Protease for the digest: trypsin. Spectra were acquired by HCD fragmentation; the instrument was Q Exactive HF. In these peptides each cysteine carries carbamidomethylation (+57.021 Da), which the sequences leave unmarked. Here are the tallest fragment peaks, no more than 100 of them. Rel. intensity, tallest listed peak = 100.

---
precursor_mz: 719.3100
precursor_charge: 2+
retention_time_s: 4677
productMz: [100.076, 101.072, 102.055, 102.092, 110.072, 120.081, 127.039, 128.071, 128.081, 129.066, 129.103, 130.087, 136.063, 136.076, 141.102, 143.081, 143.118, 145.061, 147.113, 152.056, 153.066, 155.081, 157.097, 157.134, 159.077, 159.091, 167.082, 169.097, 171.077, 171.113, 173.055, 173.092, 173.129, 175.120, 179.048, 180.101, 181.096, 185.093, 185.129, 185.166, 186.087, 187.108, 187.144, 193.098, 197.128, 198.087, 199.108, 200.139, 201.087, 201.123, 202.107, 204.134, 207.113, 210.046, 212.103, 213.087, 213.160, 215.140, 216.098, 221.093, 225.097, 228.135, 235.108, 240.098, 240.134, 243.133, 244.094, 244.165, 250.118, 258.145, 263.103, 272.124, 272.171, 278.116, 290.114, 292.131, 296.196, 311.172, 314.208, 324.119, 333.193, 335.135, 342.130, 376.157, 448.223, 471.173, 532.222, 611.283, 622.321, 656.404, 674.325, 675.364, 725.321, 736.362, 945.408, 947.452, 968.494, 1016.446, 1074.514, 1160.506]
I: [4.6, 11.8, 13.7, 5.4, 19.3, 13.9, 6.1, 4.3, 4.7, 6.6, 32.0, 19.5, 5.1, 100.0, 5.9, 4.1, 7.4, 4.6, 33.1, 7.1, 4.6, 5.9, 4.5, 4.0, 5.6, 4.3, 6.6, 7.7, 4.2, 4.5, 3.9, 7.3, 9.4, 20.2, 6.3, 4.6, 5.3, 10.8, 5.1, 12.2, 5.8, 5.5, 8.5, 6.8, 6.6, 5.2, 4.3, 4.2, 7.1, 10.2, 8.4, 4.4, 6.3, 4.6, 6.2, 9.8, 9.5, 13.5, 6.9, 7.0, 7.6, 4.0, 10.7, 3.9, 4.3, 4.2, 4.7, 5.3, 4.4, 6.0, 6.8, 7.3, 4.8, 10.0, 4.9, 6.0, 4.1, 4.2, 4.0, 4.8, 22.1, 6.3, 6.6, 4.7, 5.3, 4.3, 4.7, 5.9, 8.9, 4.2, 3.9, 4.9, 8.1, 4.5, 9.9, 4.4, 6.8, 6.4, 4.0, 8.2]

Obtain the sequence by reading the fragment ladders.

With a charge of 2+, the precursor at m/z 719.3100 amounts to 1436.605 Da as a neutral molecule.

y fragments, read from the C-terminus, starting with one water and one proton (19.018):
y1 147.113: +128.095 = K
y2 333.193: +186.080 = W
y3 448.223: +115.030 = D
y4 611.283: +163.060 = Y
y5 725.321: +114.038 = N
y7 945.408: +220.087 = a gap that fits G + Y (order open)
y8 1016.446: +71.038 = A
y10 1160.506: +144.060 = a gap that fits G + S (order open)
The gap from the last y ion to the whole peptide (MH+) is 277.11, which corresponds to a gap that fits N + Y (order open)

Take a proton (1.007) as the start and read the b series from the N-terminus:
b(n) 278.116: +277.109 = a gap that fits N + Y (order open)
b(n) 335.135: +57.019 = G

Given the precursor mass, the b ion at 335.135 and the y ion at 1016.446 break bonds that are 87.04 apart: S

Sequence with mass gaps: <277.109>GSA<220.087>NYDWK.

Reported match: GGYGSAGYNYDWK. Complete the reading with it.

The gap of 277.109 is GGY, calculated 277.106.
The gap of 220.087 is GY, calculated 220.085.
Whole peptide: calculated 1436.600 Da, measured 1436.605.

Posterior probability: 99%
Labelled peaks: 136.08 -> immonium Y, 147.11 -> y1, 129.10 -> y1-H2O, 333.19 -> y2, 130.09 -> y1-NH3, 278.12 -> b3, 945.41 -> y7, 1160.51 -> y10, 725.32 -> y5, 216.10 -> GSA internal, 1016.45 -> y8, 335.14 -> b4, 292.13 -> AGY internal, 611.28 -> y4, 448.22 -> y3, 198.09 -> GSA-H2O internal, 532.22 -> b7-H2O, 250.12 -> a3, 159.09 -> immonium W